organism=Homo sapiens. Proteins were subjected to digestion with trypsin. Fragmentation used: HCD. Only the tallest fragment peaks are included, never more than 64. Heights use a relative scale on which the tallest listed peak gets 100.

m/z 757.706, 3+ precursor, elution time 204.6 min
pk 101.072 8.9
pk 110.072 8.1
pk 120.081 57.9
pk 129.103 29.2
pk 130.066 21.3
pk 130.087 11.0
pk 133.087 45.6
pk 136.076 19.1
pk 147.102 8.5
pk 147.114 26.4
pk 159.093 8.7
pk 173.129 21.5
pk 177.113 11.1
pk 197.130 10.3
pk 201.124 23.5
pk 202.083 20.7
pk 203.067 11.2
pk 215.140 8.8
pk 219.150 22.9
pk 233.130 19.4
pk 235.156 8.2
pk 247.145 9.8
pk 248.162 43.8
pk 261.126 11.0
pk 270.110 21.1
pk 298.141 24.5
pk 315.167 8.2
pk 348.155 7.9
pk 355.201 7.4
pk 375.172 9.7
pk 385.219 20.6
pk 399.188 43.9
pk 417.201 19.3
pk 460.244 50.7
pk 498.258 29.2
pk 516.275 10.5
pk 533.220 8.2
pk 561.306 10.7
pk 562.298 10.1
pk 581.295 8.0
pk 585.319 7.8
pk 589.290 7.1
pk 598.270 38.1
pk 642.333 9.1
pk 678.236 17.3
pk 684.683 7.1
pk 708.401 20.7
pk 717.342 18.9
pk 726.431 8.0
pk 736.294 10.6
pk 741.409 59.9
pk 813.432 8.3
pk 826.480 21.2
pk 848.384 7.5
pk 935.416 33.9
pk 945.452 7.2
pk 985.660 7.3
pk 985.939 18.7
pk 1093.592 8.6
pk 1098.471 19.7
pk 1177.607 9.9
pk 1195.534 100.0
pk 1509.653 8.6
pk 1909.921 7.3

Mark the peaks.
[(147.114, "y1 +K"), (248.162, "y2 +T"), (460.244, "y4 +PD"), (589.290, "y5 +E"), (717.342, "y6 +Q"), (848.384, "y7 +M"), (935.416, "y8 +S"), (1098.471, "y9 +Y"), (1195.534, "y10 +P"), (598.270, "y10(2+)"), (203.067, "b2 +DS"), (417.201, "b4 +IT"), (516.275, "b5 +V"), (129.103, "y1-H2O"), (130.087, "y1-NH3"), (298.141, "b3-H2O"), (399.188, "b4-H2O"), (498.258, "b5-H2O"), (173.129, "int(SI-CO)"), (197.130, "int(IT-H2O)"), (201.124, "int(SI)"), (202.083, "int(SN)"), (215.140, "int(IT)"), (219.150, "int(VF-CO)"), (233.130, "int(PY-CO)"), (247.145, "int(VF)"), (261.126, "int(PY)"), (315.167, "int(SNL)"), (348.155, "int(PYS)"), (101.072, "immonium Q"), (120.081, "immonium F"), (136.076, "immonium Y")]

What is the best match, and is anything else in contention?
DSITVFVSNLPYSMQEPDTK (99%)

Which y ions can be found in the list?
y1, y2, y4, y5, y6, y7, y8, y9 and y10.

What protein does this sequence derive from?
Spliceosome associated factor 3, U4/U6 recycling protein (SART3, Q15020), residues 702 to 721.

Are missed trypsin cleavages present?
Missed cleavages: none.

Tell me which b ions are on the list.
b2, b4 and b5.